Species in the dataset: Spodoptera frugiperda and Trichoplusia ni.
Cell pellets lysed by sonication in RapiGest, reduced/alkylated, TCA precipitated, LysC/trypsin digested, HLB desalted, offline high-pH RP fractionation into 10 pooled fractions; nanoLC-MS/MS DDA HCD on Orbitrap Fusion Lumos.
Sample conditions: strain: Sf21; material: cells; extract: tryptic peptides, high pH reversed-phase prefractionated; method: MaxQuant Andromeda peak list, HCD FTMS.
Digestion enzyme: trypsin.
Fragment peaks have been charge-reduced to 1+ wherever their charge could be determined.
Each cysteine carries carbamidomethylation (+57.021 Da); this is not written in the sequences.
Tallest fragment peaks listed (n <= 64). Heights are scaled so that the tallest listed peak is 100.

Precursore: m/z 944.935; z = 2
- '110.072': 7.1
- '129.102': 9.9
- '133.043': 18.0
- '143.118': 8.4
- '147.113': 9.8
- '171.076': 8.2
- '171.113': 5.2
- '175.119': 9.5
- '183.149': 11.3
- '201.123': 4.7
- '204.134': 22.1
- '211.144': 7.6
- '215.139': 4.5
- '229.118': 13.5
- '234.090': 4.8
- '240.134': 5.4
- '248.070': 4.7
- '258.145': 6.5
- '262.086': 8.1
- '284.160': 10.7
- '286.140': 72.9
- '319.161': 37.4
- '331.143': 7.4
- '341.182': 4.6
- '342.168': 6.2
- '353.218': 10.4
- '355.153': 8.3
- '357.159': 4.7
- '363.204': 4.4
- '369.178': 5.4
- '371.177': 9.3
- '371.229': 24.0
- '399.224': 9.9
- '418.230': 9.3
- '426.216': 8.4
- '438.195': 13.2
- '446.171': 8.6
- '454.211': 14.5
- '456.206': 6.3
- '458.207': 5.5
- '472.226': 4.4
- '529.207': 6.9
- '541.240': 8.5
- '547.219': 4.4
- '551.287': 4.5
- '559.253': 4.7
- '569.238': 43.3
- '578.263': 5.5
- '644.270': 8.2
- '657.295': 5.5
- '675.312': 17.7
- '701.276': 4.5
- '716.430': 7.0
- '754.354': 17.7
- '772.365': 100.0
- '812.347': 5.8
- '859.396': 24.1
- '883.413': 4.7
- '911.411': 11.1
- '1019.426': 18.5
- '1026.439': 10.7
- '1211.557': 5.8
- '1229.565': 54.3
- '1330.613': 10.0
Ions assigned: 147.113 [y1 +K] | 204.134 [y2 +G] | 319.161 [y3 +N[Deamidated]] | 418.230 [y4 +V] | 578.263 [y5 +C] | 675.312 [y6 +P] | 772.365 [y7 +P] | 859.396 [y8 +S] | 1019.426 [y9 +C] | 1229.565 [y11 +PI] | 1330.613 [y12 +T] | 229.118 [b2 +ID] | 286.140 [b3 +G] | 399.224 [b4 +L] | 559.253 [b5 +C] | 129.102 [y1-H2O] | 1211.557 [y11-H2O] | 657.295 [y12-NH3²⁺] | 541.240 [b5-H2O] | 201.123 [a2] | 258.145 [a3] | 371.229 [a4] | 143.118 [int. GL-CO] | 171.113 [int. GL] | 183.149 [int. PI-CO] | 211.144 [int. PI] | 234.090 [int. CT-CO] | 248.070 [int. CS] | 262.086 [int. CT] | 331.143 [int. GLC] | 357.159 [int. PCV] | 371.177 [int. PIC] | 446.171 [int. DGLC] | 454.211 [int. PPCV] | 458.207 [int. PICS] | 472.226 [int. LCTP] | 529.207 [int. PCVN[Deamidated]G] | 569.238 [int. PPCVN[Deamidated]] | 133.043 [immonium C(cam)]
Suggested sequence: IDGLCTPICSPPCVN[Deamidated]GK
Estimated probability: 99%
Modifications: deamidation on N15
Calculated monoisotopic mass: 1887.8529 Da
Explained intensity: 77%
Cleavages seen: 14 of 16
Measured neutral mass: 1887.855 Da